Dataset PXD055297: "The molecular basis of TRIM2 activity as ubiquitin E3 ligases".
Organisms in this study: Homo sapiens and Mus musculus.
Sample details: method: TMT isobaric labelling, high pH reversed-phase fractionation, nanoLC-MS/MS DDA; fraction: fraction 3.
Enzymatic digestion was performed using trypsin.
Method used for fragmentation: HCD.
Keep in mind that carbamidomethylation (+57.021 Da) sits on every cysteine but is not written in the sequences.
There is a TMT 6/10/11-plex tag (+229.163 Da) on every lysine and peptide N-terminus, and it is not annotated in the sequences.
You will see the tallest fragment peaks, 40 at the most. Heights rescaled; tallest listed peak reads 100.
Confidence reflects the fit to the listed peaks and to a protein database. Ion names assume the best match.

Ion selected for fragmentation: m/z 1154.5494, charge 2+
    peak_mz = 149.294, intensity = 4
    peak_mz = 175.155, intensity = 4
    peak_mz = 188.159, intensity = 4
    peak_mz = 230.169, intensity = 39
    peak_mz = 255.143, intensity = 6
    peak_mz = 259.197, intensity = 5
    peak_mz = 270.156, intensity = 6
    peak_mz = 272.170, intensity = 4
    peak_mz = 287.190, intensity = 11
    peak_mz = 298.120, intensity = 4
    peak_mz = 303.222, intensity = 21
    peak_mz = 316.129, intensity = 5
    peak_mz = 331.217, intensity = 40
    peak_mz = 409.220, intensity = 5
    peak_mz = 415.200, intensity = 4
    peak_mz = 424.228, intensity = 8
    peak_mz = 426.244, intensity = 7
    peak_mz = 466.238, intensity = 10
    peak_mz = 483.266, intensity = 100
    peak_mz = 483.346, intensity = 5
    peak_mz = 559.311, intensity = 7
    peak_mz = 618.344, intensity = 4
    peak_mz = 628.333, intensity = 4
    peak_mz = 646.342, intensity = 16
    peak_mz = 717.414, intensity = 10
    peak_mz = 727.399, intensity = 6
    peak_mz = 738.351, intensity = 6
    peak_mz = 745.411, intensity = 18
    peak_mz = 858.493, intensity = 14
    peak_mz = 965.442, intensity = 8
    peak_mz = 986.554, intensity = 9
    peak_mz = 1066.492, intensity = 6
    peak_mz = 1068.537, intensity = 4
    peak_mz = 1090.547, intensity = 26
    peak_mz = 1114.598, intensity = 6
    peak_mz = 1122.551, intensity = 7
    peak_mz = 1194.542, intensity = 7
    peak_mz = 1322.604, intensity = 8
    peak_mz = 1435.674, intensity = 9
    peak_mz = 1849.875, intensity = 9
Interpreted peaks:
m/z 272.170: y2
m/z 426.244: y4
m/z 483.266: y5
m/z 331.217: b1
m/z 559.311: b3
m/z 646.342: b4
m/z 745.411: b5
m/z 858.493: b6
m/z 986.554: b7
m/z 1114.598: b8
m/z 255.143: y2-NH3
m/z 409.220: y4-NH3
m/z 466.238: y5-NH3
m/z 628.333: b4-H2O
m/z 727.399: b5-H2O
m/z 303.222: a1
m/z 618.344: a4
m/z 717.414: a5
m/z 1122.551: p-CH4SO 2+
m/z 298.120: internal-PMS-H2O
m/z 316.129: internal-PMS
m/z 415.200: internal-PMSV
m/z 230.169: cleaved tag
Sequence: TPMSVLQQTGGSM[Oxidation]M[Oxidation]DGPGPR
Posterior probability: 99%
Mods: oxidation on M13 and oxidation on M14 | Formula: C91[13C]4H159N26[15N]O33S3 | Monoisotopic mass: 2307.0860 Da | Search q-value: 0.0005 | Protein: Serine/arginine repetitive matrix protein 2 (Srrm2, Q8BTI8) | Precursor neutral mass: 2307.084 Da | Order not fixed by the main ion series: P2-M3, T9-D15, P17-G18, P19-R20